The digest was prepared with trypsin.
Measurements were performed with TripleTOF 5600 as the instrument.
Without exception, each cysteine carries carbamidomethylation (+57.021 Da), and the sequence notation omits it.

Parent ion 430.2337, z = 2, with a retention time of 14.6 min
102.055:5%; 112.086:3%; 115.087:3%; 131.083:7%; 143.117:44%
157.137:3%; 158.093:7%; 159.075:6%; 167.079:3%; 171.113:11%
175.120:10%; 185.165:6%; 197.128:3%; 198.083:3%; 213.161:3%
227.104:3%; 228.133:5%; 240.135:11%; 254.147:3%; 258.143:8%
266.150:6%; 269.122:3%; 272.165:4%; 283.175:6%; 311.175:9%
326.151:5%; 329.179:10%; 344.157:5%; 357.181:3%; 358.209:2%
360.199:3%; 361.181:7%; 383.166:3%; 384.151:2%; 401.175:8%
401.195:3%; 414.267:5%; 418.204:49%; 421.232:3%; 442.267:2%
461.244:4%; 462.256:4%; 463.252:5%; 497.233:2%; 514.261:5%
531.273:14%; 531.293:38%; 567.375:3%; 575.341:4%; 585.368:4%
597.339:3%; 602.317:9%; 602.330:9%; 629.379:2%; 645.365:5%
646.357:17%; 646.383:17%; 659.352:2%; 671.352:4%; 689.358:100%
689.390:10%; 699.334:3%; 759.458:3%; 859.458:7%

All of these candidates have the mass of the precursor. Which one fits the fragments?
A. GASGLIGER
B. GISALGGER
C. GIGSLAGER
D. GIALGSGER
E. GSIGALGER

(B)
Matches among the b and y ions: 2 for A, 11 for B, 5 for C, 4 for D and 5 for E.

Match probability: 99%
Matched peaks: 102.055 = E immonium | 112.086 = R-NH3 immonium | 131.083 = int. SA-CO | 143.117 = a2 | 158.093 = y1-NH3 | 159.075 = int. SA | 171.113 = b2 | 175.120 = y1 | 228.133 = int. LGG | 240.135 = b3-H2O | 254.147 = int. ISA-H2O | 258.143 = b3 | 266.150 = y5²⁺ | 272.165 = int. ISA | 311.175 = b4-H2O | 329.179 = b4 | 344.157 = y3-NH3 | 357.181 = int. LGGE | 361.181 = y3 | 401.175 = y4-NH3 | 414.267 = a5 | 418.204 = y4 | 421.232 = p-H2O²⁺ | 442.267 = b5 | 514.261 = y5-NH3 | 531.293 = y5 | 602.330 = y6 | 671.352 = y7-H2O | 689.358 = y7 | 859.458 = p